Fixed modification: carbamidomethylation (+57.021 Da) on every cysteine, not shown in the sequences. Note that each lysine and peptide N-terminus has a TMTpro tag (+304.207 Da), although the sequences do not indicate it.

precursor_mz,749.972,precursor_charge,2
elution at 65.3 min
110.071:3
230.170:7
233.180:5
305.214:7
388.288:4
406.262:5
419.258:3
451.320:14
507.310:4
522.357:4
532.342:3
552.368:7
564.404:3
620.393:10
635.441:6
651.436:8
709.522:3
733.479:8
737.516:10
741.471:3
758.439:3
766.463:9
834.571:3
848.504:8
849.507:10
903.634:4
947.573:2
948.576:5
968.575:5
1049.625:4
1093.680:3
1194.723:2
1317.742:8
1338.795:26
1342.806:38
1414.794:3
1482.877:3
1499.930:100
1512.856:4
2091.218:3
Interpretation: TTLIDVTK
Confidence: secure, 99%
Molecular formula: C55[13C]14H121N11[15N]4O20
Share of listed intensity explained: 24%
Backbone bonds with an ion: 7 of 7
Protein: Acid ceramidase (Asah1, Q6P7S1)
Residues: 370-377
Organism: Rattus norvegicus
Neutral mass: 1497.929 Da
Cleavage: one end was not made by the enzyme
Stretches of unproven order: none
Peak annotations: {"y1+": 451.320, "y2+": 552.368, "y3+": 651.436, "y4+": 766.463, "y7+": 1093.680, "b1+": 406.262, "b2+": 507.310, "b3+": 620.393, "b4+": 733.479, "b5+": 848.504, "b6+": 947.573, "whole tag": 305.214}

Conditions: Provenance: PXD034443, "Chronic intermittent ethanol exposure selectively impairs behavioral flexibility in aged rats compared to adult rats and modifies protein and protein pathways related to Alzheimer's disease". The biological source of the sample is Rattus norvegicus. Conditions of this sample: material: hippocampus; time: aged (70 weeks old at start); tmt mix: ethanol gavage and water gavage rats; fraction: 10. For digestion, trypsin was used. Mass spectrometer: Q Exactive HF.